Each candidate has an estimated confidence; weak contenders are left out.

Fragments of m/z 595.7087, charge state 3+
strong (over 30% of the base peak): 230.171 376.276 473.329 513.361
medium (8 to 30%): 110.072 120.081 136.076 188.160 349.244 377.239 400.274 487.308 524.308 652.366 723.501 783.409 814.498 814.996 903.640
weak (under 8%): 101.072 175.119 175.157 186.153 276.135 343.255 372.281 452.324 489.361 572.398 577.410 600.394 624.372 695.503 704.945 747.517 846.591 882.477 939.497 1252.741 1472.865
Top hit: [TMT6plex]-FFQMVGLK[TMT6plex]K[TMT6plex]
Estimated confidence: 0.98
Modified residues: a TMT 6/10/11-plex tag on the N-terminus, a TMT 6/10/11-plex tag on K8 and a TMT 6/10/11-plex tag on K9
Intensity explained: 52%
Backbone bonds with an ion: 7 of 8
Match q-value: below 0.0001
From protein: Parvalbumin alpha (Pvalb, P32848)
Location: 30-38
Residues whose order the peaks leave open: L7-K8
Marked peaks: 376.28 is y(1), 903.64 is y(4), 452.32 is y(4)++, 704.95 is y(8)++, 377.24 is b(1), 524.31 is b(2), 652.37 is b(3), 783.41 is b(4), 882.48 is b(5), 939.50 is b(6), 349.24 is a(1), 624.37 is a(3), 101.07 is immonium Q, 120.08 is immonium F, 230.17 is tag ion

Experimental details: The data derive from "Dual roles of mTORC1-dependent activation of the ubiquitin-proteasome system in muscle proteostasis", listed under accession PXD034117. The biological material was derived from Mus musculus. Sample details: material: skeletal muscle. The digestion used trypsin. Measurements were performed with Q Exactive HF as the instrument.